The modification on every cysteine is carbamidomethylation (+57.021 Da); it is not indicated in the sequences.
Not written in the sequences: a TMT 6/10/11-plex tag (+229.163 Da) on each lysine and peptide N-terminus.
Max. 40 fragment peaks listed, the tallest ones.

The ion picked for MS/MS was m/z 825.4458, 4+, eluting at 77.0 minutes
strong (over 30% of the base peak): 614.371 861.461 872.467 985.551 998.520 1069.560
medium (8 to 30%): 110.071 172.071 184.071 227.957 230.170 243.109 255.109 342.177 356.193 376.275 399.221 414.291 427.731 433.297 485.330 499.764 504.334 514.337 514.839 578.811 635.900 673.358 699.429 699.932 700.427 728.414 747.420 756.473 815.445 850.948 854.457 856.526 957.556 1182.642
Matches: {"ALAENSGINGTEIVNQLYLAHNNEAGK": "good, 90%"}
Modifications: only the fixed ones; Elemental formula: C137[13C]8H234N38[15N]2O47; Error: +5.5 ppm; Explained intensity: 76%; Bond coverage: 17 of 26; Protein match: T-complex protein 1 subunit theta (CCT8, Q7K3J0); Order taken from the database: A1-L2, N9-V14, N15-L17, N23-E24
Annotation: 110.07 is imm(H); 172.07 is internal-NG; 230.17 is tag ion; 243.11 is internal-NQ; 342.18 is internal-VNQ; 356.19 is internal-NQL; 376.28 is y(1)+; 414.29 is b(2)+; 433.30 is y(2)+; 485.33 is b(3)+; 499.76 is y(7)++; 504.33 is y(3)+; 614.37 is b(4)+; 673.36 is y(10)++; 728.41 is b(5)+; 747.42 is y(5)+; 815.45 is b(6)+; 850.95 is y(13)++; 854.46 is b(7)-H2O+; 861.46 is y(6)+; 872.47 is b(7)+; 957.56 is a(8)+; 985.55 is b(8)+; 998.52 is y(7)+; 1069.56 is y(8)+; 1182.64 is y(9)+

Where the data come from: Organism: Drosophila melanogaster. Conditions of this sample: material: embryos; time: 18-24 h after egg laying; extract: anti-HA immunoprecipitation; mixed conditions: BRWD3-HA IP and Oregon-R control IP, 3 replicates each. Digestion: trypsin. Instrument and fragmentation method: Orbitrap Fusion, HCD.